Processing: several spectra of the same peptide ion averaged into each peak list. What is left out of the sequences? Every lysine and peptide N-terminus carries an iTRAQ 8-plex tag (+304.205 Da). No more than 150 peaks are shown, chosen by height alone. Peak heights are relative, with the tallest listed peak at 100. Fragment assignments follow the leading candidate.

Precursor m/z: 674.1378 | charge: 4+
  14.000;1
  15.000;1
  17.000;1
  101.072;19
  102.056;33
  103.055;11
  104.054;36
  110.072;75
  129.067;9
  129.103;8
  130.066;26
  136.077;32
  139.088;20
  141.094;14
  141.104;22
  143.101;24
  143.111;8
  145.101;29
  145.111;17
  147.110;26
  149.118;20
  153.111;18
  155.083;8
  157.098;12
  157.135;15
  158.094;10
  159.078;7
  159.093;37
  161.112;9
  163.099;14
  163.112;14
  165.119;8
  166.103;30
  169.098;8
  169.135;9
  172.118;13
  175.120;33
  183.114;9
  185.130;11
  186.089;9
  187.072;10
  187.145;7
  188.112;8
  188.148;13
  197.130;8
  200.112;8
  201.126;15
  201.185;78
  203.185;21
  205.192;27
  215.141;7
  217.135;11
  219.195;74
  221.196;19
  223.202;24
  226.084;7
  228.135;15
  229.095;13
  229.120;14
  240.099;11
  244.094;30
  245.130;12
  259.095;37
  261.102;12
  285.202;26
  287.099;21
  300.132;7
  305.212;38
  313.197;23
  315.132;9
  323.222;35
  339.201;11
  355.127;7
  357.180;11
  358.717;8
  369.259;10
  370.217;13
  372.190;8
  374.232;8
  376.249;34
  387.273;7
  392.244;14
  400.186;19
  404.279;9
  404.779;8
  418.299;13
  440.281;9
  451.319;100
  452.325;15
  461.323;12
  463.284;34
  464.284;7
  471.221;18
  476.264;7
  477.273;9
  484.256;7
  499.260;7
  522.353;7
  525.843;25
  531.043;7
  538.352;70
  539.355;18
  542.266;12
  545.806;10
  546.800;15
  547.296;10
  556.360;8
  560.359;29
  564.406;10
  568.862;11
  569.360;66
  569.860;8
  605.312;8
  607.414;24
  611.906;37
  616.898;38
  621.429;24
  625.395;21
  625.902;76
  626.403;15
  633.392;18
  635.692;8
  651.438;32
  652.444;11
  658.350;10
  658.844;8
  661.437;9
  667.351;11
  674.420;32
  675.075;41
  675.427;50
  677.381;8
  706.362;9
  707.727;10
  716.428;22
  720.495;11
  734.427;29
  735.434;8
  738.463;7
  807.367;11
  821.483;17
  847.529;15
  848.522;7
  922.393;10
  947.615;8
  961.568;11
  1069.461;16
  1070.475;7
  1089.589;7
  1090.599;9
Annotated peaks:
| m/z | ion |
|---|---|
| 451.319 | y1 |
| 538.352 | y2 |
| 651.438 | y3 |
| 392.244 | b1 |
| 463.284 | b2 |
| 633.392 | b4 |
| 734.427 | b5 |
| 847.529 | b6 |
| 961.568 | b7 |
| 1090.599 | b8 |
| 716.428 | b5-H2O |
| 101.072 | imm(Q) |
| 102.056 | imm(E) |
| 305.212 | whole tag |
| 452.325 | y1 13C |
| 464.284 | b2 13C |
| 539.355 | y2 13C |
| 652.444 | y3 13C |
| 735.434 | b5 13C |
| 848.522 | b6 13C |
Best candidate: SALGTLNEQDLLALNNALSK
Reliability: 0.99
Modifications: only the fixed ones | Calculated monoisotopic mass: 2692.5221 Da | Explained intensity: 19% | Bonds covered: 10 of 19 | Source protein: Outer membrane protein TolC (tolC, P02930) | Stretches of unproven order: L3-G4, Q9-A17

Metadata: The sample material stems from Escherichia coli. Fragmentation | HCD.